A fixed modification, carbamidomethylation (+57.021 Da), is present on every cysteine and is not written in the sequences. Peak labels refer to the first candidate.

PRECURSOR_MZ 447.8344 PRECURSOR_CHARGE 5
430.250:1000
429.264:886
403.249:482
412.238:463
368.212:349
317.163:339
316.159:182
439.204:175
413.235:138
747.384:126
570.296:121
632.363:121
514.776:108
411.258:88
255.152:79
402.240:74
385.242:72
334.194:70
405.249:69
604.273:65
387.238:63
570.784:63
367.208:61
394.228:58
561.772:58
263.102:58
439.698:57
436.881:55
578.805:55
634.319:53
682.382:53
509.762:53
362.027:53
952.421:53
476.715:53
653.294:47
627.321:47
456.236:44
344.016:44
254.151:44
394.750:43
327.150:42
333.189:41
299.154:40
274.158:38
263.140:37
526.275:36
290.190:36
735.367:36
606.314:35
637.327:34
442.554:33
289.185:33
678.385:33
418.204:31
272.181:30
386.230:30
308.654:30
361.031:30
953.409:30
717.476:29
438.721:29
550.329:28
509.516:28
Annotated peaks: y4+ 526.28; y5+ 627.32; y9++ 456.24; b10++ 570.78; b10-H2O++ 561.77
Top hit: TVTHEEVSKEALGGAVTHNQK (60%) / none of these (40%)
Observed mass: 2234.136 Da

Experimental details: The material is from Myxococcus xanthus. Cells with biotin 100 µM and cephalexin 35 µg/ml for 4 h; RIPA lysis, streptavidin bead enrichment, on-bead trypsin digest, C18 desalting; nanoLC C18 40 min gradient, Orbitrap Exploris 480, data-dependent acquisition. The sample: material: cells; treatment: biotin 100 µM and cephalexin 35 µg/ml; time: 4 h; medium: 1% CTT liquid medium; extract: streptavidin enrichment of biotinylated proteins, on-bead tryptic digest. Proteolysis was carried out with trypsin. The fragmentation method was HCD, and the measurements were made on Orbitrap Exploris 480.